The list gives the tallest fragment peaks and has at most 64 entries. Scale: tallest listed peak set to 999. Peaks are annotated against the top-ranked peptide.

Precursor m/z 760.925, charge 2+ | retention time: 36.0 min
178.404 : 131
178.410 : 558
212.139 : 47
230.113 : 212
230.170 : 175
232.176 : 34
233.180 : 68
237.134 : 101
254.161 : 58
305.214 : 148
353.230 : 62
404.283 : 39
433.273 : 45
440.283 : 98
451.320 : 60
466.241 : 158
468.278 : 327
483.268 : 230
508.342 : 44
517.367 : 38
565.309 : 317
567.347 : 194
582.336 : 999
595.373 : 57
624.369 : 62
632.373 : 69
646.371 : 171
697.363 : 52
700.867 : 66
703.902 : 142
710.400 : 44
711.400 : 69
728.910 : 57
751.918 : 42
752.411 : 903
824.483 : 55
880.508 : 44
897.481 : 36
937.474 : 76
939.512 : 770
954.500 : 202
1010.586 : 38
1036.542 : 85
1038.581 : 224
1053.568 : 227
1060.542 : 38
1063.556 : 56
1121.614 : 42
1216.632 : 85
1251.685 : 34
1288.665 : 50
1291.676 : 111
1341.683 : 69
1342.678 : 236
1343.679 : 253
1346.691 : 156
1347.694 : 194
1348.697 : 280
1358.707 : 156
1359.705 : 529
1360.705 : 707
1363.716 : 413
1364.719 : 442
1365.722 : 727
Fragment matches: 230.113 (y2), 483.268 (y4), 582.336 (y5), 697.363 (y6), 897.481 (y8), 954.500 (y9), 1053.568 (y10), 468.278 (b1), 567.347 (b2), 624.369 (b3), 711.400 (b4), 824.483 (b5), 939.512 (b6), 1038.581 (b7), 646.371 (b9^2+), 466.241 (y4-17), 565.309 (y5-17), 937.474 (y9-17), 1036.542 (y10-17), 440.283 (a1), 1010.586 (a7), 751.918 (precursor-18^2+), 752.411 (precursor-17^2+), 254.161 (PR internal), 353.230 (VPR internal), 305.214 (whole tag)
Peptide matches:
1. (+304.21)-YVGSLDVPRPN, 0.99
Share of listed intensity explained: 48%
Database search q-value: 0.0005
Organism: Homo sapiens

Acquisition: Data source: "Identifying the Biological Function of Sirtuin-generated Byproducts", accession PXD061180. Derived from Homo sapiens. Sample conditions: strain: HCT116; material: cell lysate; extract: soluble fraction after 48-58 °C heat gradient; multiplexed treatments: water control, O-acetyl-ADP-ribose, ADP-ribose, nicotinamide, NAD, AMP (1 mM each). Cleaved with trypsin. Spectra were acquired by HCD fragmentation; the instrument was Orbitrap Fusion Lumos.